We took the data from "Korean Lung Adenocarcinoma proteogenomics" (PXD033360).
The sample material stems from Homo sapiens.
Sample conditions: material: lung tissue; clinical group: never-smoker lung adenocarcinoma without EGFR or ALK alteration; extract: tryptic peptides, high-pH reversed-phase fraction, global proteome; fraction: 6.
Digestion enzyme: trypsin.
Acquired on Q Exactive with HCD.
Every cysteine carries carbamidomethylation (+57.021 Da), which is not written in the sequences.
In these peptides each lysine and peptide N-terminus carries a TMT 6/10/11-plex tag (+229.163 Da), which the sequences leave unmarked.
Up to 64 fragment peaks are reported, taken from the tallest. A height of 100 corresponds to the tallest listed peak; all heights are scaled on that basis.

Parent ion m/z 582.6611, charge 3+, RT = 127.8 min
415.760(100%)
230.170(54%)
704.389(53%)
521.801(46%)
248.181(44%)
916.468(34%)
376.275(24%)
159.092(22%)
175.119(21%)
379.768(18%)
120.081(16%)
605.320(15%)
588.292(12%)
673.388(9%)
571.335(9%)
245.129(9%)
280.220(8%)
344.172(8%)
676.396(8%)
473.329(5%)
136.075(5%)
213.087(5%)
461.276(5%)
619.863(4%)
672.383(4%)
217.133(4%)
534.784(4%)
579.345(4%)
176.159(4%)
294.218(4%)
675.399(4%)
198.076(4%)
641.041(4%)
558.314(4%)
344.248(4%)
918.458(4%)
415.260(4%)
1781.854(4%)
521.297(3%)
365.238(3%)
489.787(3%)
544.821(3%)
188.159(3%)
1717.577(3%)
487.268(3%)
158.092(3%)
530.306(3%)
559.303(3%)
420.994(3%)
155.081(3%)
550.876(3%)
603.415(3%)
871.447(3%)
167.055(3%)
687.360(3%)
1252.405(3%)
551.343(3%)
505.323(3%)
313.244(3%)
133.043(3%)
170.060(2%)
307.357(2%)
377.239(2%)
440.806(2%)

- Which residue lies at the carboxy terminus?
  R, that is, arginine.

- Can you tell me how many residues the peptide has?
  Residue count: 10.

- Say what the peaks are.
  175.119 y1
605.320 y4
704.389 y5
916.468 y7
294.218 b1++
415.760 b3++
521.801 b5++
571.335 b6++
619.863 b7++
158.092 y1-NH3
344.172 y2-NH3
588.292 y4-NH3
687.360 y5-NH3
213.087 int. DP
217.133 int. PF-CO
245.129 int. PF
120.081 imm. F
159.092 imm. W
230.170 tag ion

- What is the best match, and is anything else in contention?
  KQDPDVPFWR (prob. 0.98)